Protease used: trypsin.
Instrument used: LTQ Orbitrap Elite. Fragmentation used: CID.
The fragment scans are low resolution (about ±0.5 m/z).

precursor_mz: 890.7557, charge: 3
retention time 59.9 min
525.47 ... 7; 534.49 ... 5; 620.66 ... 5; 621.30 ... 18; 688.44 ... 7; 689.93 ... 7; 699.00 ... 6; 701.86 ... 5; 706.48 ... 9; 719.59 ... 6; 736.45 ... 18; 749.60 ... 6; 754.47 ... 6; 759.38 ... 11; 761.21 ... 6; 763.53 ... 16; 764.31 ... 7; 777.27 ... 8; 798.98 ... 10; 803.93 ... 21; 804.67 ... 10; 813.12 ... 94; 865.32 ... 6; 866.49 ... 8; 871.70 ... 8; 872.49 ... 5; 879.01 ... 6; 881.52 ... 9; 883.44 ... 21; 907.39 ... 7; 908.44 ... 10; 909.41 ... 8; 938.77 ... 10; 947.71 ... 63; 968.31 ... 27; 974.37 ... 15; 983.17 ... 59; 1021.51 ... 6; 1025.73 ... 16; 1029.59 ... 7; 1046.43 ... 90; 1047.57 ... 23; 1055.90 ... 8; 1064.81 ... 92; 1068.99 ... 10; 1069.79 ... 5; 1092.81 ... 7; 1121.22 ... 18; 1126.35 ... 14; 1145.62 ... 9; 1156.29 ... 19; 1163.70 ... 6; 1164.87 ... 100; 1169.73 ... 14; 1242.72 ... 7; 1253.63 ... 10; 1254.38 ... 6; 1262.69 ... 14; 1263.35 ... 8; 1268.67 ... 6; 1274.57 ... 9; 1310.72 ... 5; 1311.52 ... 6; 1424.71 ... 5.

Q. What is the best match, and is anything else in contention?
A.
1. GEGVSLYAPSHGLQEVYFDSNSWK	firm, 99%

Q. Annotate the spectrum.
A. {"y5": 621.30, "y6": 736.45, "y7": 883.44, "y8": 1046.43, "y9": 1145.62, "y10": 1274.57, "y11++": 701.86, "y16++": 947.71, "y17++": 983.17, "y18++": 1064.81, "y19++": 1121.22, "y20++": 1164.87, "y22++": 1242.72, "b7": 706.48, "b8": 777.27, "b13": 1268.67, "b14++": 699.00, "b15++": 763.53, "b16++": 813.12, "b18++": 968.31, "b19++": 1025.73, "b20++": 1068.99, "b21++": 1126.35, "b22++": 1169.73, "b23++": 1262.69, "y7-H2O": 865.32, "b7-H2O": 688.44, "b8-H2O": 759.38, "b14-H2O++": 689.93, "b15-H2O++": 754.47, "b23-H2O++": 1253.63, "b16-H2O++ or y21-H2O+++": 803.93, "y8 13C": 1047.57}

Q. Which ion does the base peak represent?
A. The peak at m/z 1164.87 is assigned to y20++, which represents the last 20 residues (SLYAPSHGLQEVYFDSNSWK), charge 2+.

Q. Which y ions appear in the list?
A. y5, y6, y7, y8, y9, y10, y11, y16, y17, y18, y19, y20 and y22.

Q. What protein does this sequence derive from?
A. Phosvitin (A0A8K9X4S4), residues 1482 to 1505 (other genes whose proteins hold it: 2).